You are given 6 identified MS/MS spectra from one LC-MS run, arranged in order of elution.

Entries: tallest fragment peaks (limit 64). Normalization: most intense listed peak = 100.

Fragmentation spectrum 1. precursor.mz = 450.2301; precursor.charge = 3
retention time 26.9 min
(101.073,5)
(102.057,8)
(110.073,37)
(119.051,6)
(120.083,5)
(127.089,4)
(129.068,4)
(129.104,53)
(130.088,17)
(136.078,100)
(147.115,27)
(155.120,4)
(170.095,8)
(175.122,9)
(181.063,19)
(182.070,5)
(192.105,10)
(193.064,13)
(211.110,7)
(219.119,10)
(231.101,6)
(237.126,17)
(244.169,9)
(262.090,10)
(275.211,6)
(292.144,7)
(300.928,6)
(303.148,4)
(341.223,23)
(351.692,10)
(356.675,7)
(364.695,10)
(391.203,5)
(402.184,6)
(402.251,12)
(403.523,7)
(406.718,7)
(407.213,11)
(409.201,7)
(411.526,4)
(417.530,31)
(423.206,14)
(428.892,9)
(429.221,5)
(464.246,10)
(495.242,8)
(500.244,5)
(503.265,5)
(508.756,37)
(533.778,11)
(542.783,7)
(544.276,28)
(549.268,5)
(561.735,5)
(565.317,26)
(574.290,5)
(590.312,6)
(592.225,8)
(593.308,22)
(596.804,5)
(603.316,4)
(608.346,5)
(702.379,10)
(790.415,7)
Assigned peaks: {"147.115": "y(1) +K", "275.211": "y(2) +K", "542.783": "y(8)(2+)", "593.308": "y(9)(2+) +T", "130.088": "y(1)-NH3", "533.778": "y(8)-H2O(2+)", "237.126": "a(2)", "110.073": "imm(H)", "136.078": "imm(Y)"}
Peptide: YTEEHEWVKK [90%]
PTMs: none
Intensity explained: 30%
Bond coverage: 4 of 9

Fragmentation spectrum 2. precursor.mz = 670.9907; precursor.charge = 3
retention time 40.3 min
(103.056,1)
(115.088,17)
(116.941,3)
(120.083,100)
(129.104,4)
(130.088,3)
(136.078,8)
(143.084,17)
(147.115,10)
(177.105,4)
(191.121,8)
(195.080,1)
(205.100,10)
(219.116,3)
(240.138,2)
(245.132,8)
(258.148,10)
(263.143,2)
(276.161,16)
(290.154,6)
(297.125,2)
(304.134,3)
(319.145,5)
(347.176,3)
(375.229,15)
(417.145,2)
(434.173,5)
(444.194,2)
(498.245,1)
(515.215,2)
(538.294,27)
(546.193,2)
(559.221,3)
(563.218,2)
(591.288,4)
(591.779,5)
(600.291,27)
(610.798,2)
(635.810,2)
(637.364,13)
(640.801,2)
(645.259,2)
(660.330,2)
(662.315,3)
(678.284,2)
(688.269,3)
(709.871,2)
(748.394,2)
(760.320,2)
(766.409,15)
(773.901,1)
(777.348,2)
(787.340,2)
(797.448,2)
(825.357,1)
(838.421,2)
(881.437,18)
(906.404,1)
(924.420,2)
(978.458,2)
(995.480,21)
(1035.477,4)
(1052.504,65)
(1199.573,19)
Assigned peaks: {"147.115": "y(1) +K", "610.798": "y(10)(2+)", "660.330": "y(11)(2+) +V", "709.871": "y(12)(2+) +V", "773.901": "y(13)(2+) +Q", "838.421": "y(14)(2+) +E", "129.104": "y(1)-H2O", "130.088": "y(1)-NH3", "258.148": "y(5)-H2O(2+)", "924.420": "b(16)-NH3(2+)", "120.083": "imm(F)", "136.078": "imm(Y)"}
Peptide: DGYEQVVFC(cam)HDKESGLK [90%]
PTMs: carbamidomethylation on C9
Intensity explained: 27%
Bond coverage: 6 of 16
Further peaks fit a co-eluting peptide: AAFGNDEVYVEK (2+), giving b(2) 143.084, y(2) 276.161, b(3) 290.154, b(4) 347.176, y(3) 375.229, y(4) 538.294, y(5) 637.364, y(6) 766.409, y(7) 881.437, y(8) 995.480, y(9) 1052.504, y(10) 1199.573

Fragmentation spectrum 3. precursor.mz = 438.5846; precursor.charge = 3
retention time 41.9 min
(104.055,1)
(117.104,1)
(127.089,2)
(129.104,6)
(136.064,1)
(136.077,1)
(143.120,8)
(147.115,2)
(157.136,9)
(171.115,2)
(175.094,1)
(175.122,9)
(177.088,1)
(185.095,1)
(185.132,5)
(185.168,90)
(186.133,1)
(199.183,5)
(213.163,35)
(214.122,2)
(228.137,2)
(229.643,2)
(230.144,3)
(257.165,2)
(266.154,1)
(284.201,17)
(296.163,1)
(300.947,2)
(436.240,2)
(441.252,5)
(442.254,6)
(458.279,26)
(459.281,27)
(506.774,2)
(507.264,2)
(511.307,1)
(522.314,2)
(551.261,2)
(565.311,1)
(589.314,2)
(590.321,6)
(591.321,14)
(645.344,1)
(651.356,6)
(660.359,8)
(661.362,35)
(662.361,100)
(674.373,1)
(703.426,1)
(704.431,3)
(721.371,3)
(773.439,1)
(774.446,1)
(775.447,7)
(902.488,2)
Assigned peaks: {"147.115": "y(1) +K", "511.307": "y(4) +HNL", "674.373": "y(5) +Y", "773.439": "y(6) +V", "902.488": "y(7) +E", "565.311": "y(9)(2+) +VQ", "185.132": "b(2) +AI", "284.201": "b(3) +V", "129.104": "y(1)-H2O", "506.774": "y(8)-H2O(2+)", "507.264": "y(8)-NH3(2+)", "157.136": "a(2)", "136.077": "imm(Y)"}
Peptide: AIVQEVYHNLK [90%]
PTMs: none
Intensity explained: 11%
Bond coverage: 7 of 10

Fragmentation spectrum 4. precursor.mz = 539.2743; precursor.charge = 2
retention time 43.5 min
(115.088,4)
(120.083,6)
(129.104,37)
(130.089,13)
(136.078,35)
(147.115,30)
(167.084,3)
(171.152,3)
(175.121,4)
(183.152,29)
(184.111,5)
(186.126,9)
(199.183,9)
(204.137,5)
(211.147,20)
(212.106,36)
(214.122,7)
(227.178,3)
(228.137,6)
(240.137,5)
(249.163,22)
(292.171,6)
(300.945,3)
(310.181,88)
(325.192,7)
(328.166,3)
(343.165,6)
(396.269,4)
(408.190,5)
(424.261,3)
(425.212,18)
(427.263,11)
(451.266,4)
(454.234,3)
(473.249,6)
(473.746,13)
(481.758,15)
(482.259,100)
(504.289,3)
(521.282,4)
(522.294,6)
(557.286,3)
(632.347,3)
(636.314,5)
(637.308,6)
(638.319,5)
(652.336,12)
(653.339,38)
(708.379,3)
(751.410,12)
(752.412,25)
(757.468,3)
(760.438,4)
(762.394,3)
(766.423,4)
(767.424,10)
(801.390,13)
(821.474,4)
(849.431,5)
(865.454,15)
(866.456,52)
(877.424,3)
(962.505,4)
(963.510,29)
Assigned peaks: {"147.115": "y(1) +K", "204.137": "y(2) +G", "638.319": "y(6)", "801.390": "y(7) +Y", "130.089": "y(1)-NH3", "249.163": "a(2)", "120.083": "imm(F)", "136.078": "imm(Y)"}
Peptide: YIYSFAEGK [90%]
PTMs: none
Intensity explained: 15%
Bond coverage: 4 of 8

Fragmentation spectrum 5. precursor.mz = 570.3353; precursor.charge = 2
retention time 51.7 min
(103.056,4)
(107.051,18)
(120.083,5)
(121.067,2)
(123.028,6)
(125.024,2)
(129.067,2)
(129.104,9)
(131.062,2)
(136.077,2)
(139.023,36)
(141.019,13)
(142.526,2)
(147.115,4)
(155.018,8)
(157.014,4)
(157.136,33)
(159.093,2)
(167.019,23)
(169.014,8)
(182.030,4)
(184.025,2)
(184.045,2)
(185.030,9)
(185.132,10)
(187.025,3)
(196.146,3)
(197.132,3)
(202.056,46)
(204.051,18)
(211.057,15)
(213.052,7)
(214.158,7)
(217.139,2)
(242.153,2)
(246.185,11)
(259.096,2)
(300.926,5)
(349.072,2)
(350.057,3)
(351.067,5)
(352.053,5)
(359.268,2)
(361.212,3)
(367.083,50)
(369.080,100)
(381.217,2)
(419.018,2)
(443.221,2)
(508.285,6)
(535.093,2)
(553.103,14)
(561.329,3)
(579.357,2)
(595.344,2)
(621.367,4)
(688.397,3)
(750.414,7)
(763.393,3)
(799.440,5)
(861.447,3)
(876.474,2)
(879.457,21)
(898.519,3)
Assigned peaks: {"246.185": "y(2) +KV", "359.268": "y(3) +I", "579.357": "y(5) +GY", "799.440": "y(7) +GY", "898.519": "y(8) +V", "242.153": "b(2) +QI", "381.217": "b(4)-NH3", "763.393": "b(7)-H2O", "876.474": "b(8)-H2O", "214.158": "a(2)", "561.329": "prec-H2O(2+)", "136.077": "imm(Y)"}
Peptide: QIVGYGYIKV [90%]
PTMs: none
Intensity explained: 7%
Bond coverage: 5 of 9

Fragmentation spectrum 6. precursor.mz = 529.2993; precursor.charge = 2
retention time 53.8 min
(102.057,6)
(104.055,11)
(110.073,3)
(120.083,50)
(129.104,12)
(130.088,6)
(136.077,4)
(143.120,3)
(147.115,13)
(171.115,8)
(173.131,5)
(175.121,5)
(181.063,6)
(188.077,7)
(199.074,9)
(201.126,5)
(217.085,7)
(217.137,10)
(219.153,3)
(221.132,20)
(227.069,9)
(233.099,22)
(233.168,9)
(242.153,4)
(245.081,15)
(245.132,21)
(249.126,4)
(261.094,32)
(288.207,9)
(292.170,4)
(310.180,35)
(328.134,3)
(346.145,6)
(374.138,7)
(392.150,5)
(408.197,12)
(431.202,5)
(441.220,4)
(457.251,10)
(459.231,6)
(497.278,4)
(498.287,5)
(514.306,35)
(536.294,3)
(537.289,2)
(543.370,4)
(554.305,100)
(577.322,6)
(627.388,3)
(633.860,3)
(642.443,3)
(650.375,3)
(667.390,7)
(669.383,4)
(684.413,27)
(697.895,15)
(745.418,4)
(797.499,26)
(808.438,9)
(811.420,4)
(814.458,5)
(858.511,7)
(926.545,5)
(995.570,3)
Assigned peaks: {"175.121": "y(1) +R", "288.207": "y(2) +L", "514.306": "y(4) +PE", "627.388": "y(5) +I", "684.413": "y(6) +G", "797.499": "y(7) +I", "926.545": "y(8) +E", "261.094": "b(2) +ME", "431.202": "b(4) +IG", "497.278": "y(4)-NH3", "667.390": "y(6)-NH3", "233.099": "a(2)", "102.057": "imm(E)", "104.055": "imm(M)"}
Peptide: MEIGIPELR [99%]
PTMs: none
Intensity explained: 28%
Bond coverage: 7 of 8
Further peaks fit a co-eluting peptide: EDFIPFYK (2+), giving y(1) 147.115, b(2) 245.081, y(2) 310.180, b(3) 392.150, y(3) 457.251, y(4) 554.305, y(6) 814.458

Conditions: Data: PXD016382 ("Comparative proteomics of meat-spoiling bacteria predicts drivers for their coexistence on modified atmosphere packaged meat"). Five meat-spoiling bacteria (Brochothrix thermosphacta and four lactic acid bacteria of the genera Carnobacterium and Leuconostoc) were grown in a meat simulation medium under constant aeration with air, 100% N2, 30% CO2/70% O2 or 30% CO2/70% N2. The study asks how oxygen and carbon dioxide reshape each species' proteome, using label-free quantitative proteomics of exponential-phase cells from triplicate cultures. Conditions of this sample: material: bacterial cells; medium: meat simulation medium; time: exponential growth phase. Proteins were cut into peptides with trypsin. Acquisition details: instrument Q Exactive HF-X, fragmentation HCD.